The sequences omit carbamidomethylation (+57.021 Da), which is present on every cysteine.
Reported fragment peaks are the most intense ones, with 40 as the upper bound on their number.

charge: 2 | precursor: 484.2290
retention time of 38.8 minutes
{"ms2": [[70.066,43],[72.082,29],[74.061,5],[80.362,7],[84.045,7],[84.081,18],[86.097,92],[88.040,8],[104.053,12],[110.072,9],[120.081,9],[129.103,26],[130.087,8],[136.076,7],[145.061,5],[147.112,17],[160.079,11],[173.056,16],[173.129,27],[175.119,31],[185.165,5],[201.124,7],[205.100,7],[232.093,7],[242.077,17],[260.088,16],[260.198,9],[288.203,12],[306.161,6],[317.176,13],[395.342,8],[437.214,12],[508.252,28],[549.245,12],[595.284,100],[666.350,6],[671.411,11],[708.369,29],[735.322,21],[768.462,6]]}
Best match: DGSLSAFDR, probability 99%
Modified residues: none | Molecular formula: C40H62N12O16 | Mass error: +2.9 ppm | Intensity explained: 56% | From protein: Putative growth hormone inducible transmembrane protein (G4VKQ6) | Order taken from the database: D1-G2, F7-D8
Peak labels: 595.284 [y5], 86.097 [immonium L/I], 175.119 [y1], 708.369 [y6], 508.252 [y4], 173.129 [SL-CO internal], 242.077 [b3-H2O], 260.088 [b3], 173.056 [b2], 437.214 [y3], 120.081 [immonium F], 88.040 [a1], 232.093 [a3], 201.124 [SL internal], 145.061 [a2]

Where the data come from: Sample source (organism): Schistosoma mansoni. Sample conditions: material: esophageal fragment; time: adult, 45 days after mouse infection. Digested with trypsin.